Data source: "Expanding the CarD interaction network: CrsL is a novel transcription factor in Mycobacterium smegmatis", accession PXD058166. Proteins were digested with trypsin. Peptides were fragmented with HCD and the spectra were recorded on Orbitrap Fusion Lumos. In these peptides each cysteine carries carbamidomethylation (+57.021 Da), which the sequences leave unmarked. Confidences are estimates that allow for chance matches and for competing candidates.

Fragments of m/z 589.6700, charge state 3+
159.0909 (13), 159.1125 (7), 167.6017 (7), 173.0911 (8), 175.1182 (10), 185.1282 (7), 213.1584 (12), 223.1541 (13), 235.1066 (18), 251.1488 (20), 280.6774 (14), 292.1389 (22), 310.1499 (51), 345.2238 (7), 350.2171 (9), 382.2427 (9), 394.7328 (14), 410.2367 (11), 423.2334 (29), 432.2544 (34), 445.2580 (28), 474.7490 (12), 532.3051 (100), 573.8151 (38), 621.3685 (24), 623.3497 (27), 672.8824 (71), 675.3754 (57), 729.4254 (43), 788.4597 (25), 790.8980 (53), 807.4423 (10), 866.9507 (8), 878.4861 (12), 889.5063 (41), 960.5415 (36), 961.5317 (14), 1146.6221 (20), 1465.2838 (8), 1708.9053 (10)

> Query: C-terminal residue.
That is arginine (R).

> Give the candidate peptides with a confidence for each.
  ATHIVVWATLDKSLGR, probability 99%

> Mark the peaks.
- 159.0909: W immonium
- 173.0911: b2
- 175.1182: y1
- 213.1584: internal IV
- 223.1541: internal HI-CO
- 251.1488: internal HI
- 280.6774: y5^2
- 292.1389: b3-H2O
- 310.1499: b3
- 345.2238: y3
- 350.2171: internal HIV
- 394.7328: y7^2
- 423.2334: b4
- 432.2544: y4
- 445.2580: y8^2
- 532.3051: y14^3
- 573.8151: y10^2
- 621.3685: b6
- 623.3497: y11^2
- 672.8824: y12^2
- 675.3754: y6
- 729.4254: y13^2
- 788.4597: y7
- 807.4423: b7
- 878.4861: b8
- 889.5063: y8
- 960.5415: y9
- 1146.6221: y10